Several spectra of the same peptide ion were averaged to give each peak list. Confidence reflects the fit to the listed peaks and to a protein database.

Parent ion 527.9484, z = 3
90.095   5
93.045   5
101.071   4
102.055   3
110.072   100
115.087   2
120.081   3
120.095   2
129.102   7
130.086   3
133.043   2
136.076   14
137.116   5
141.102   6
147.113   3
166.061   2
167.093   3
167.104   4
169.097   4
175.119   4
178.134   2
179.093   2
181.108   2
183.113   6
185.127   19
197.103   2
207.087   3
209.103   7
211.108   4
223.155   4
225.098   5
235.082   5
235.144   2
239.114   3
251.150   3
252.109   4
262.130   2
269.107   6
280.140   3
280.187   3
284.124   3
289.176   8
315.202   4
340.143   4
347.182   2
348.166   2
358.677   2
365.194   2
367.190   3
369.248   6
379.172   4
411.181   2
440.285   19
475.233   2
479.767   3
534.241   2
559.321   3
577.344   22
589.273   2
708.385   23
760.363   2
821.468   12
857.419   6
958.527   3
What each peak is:
m/z 185.127: y1
m/z 369.248: y3
m/z 440.285: y4
m/z 577.344: y5
m/z 289.176: y5^2
m/z 708.385: y6
m/z 821.468: y7
m/z 958.527: y8
m/z 479.767: y8^2
m/z 365.194: b3
m/z 211.108: b2-17
m/z 347.182: b3-18
m/z 348.166: b3-17
m/z 857.419: b8-17
m/z 181.108: internal HA-28
m/z 197.103: internal HS-28
m/z 207.087: internal HS-18
m/z 209.103: internal HA
m/z 223.155: internal HL-28
m/z 225.098: internal HS
m/z 239.114: internal TH
m/z 251.150: internal HL
m/z 252.109: internal NH
m/z 269.107: internal MH
m/z 280.140: internal HAA
m/z 340.143: internal MHA
m/z 411.181: internal MHAA
m/z 110.072: imm(H)
Candidate sequences:
1) LNHSATHLMHAALR[Label:13C(6)15N(4)] - confident, 99%
Modifications: a heavy SILAC label on R14
Share of listed intensity explained: 68%
Bond coverage: 8 of 13
From protein: Alanine--tRNA ligase (alaS, P00957)

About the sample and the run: The sample under study is from Escherichia coli. The peptide ions were fragmented by HCD.